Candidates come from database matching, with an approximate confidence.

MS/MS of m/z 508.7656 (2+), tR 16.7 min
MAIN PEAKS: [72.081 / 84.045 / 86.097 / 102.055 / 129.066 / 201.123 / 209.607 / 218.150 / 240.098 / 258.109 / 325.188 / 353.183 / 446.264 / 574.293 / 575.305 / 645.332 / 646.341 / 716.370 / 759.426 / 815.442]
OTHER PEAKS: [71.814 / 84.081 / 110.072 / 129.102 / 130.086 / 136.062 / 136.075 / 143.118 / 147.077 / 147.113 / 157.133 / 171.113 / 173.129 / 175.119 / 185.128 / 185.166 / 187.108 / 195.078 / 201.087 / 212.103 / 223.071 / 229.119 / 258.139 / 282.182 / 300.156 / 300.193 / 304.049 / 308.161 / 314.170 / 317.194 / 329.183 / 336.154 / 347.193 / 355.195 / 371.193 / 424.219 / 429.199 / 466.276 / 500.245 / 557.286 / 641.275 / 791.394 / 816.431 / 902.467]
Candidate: EQIAEVEAK (0.99)
Mods: none
Formula: C43H73N11O17
Monoisotopic mass: 1015.5186 Da
Precursor error: -1.9 ppm
Share of listed intensity explained: 60%
Backbone bonds with an ion: 7 of 8
Source protein: aconitate hydratase (TGME49_226730, A0A125YJV5)
Observed mass: 1015.517 Da
Annotated peaks: 86.097 [Imm-L/I], 646.341 [y6], 240.098 [b2-H2O], 72.081 [Imm-V], 759.426 [y7], 575.305 [y5], 218.150 [y2], 446.264 [y4], 84.045 [Imm-E-H2O], 258.109 [b2], 201.123 [y2-NH3], 353.183 [b3-H2O], 102.055 [a1], 329.183 [y3-H2O], 129.102 [y1-H2O], 347.193 [y3], 147.113 [y1], 300.156 [internal-AEV], 201.087 [internal-AE], 429.199 [internal-AEVE], 84.081 [Imm-K-NH3], 314.170 [internal-IAE], 185.128 [internal-IA], 424.219 [b4-H2O], 371.193 [b3], 229.119 [internal-EV], 130.086 [y1-NH3], 157.133 [internal-IA-CO]
Probably mixed in: LSVAAQEAAR/2 at m/z 508.28, with 175.119 [y1], 300.193 [b3], 317.194 [y3], 574.293 [y5], 645.332 [y6], 716.370 [y7], 815.442 [y8], 902.467 [y9]

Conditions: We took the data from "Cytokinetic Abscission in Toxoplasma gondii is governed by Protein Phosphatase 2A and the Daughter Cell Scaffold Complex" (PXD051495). The sample is from Toxoplasma gondii. Enzyme: trypsin. MS used: Q Exactive HF.